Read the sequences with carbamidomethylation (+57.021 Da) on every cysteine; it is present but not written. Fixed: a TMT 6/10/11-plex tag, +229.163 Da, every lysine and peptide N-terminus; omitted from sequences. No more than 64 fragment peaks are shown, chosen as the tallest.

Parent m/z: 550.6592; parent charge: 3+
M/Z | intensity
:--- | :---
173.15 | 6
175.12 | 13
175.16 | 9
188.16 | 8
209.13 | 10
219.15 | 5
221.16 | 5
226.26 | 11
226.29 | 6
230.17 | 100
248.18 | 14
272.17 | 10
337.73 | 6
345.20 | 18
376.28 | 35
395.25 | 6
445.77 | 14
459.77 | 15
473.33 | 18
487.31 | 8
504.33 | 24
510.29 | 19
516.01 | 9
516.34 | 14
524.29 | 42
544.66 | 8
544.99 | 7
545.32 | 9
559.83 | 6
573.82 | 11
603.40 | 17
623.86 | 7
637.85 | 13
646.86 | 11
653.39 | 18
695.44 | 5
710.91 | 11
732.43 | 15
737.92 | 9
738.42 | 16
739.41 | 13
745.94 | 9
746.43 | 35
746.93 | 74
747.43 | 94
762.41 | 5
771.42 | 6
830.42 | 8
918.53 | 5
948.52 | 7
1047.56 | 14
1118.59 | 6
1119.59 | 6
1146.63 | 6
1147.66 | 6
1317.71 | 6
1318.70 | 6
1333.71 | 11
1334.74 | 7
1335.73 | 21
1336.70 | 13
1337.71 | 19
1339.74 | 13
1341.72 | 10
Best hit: DKSEEVQK
Probability correct: 99%
Other possibilities: none found
Mods: only the fixed ones | Formula: C63[13C]12H127N14[15N]3O23 | Theoretical neutral mass: 1648.9604 Da | Error: -2.8 ppm | Intensity explained: 37% | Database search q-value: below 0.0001 | Neutral mass: 1648.956 Da | Order not shown by the fragments: none
Assignments: 230.17 = cleaved tag | 345.20 = b1 | 376.28 = y1 | 395.25 = b3++ | 459.77 = b4++ | 487.31 = y2-NH3 | 504.33 = y2 | 524.29 = b5++ | 544.66 = precursor-H2O+++ | 544.99 = precursor-NH3+++ | 545.32 = precursor-NH3+++ iso1 | 573.82 = b6++ | 603.40 = y3 | 637.85 = b7++ | 653.39 = y7++ | 918.53 = b4 | 948.52 = y6 | 1047.56 = b5 | 1146.63 = b6

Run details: Source organism: Homo sapiens. Conditions of this sample: strain: SaOS-2; material: osteosarcoma cells; tmt mix: MST4 overexpression and empty vector control, three replicates each. Protein cleavage by trypsin. Fragment spectra were generated by HCD and measured on Orbitrap Fusion.